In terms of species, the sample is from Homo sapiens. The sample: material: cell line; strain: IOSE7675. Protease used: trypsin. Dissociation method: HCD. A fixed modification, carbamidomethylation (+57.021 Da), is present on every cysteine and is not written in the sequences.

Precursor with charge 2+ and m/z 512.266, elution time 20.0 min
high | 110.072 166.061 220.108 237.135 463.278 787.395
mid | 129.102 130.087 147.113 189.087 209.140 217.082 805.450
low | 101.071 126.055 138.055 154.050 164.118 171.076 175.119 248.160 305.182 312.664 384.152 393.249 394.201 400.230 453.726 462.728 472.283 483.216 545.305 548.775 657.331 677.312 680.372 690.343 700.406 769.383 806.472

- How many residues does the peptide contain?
  10 residues long.

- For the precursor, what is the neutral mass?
  The expression (m/z − 1.00728) × 2 evaluates to 1022.517 Da.

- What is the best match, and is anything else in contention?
  VHPGDNVGTK (very strong)

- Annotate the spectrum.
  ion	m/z
imm H	110.07
y1-H2O	129.10
y1-NH3	130.09
y1	147.11
a2	209.14
b2	237.14
y2	248.16
y3	305.18
internal-PGDN	384.15
y8 2+	394.20
y9-H2O 2+	453.73
y9 2+	462.73
y7	690.34
y8-H2O	769.38
y8	787.40

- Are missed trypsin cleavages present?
  Missed cleavages: none.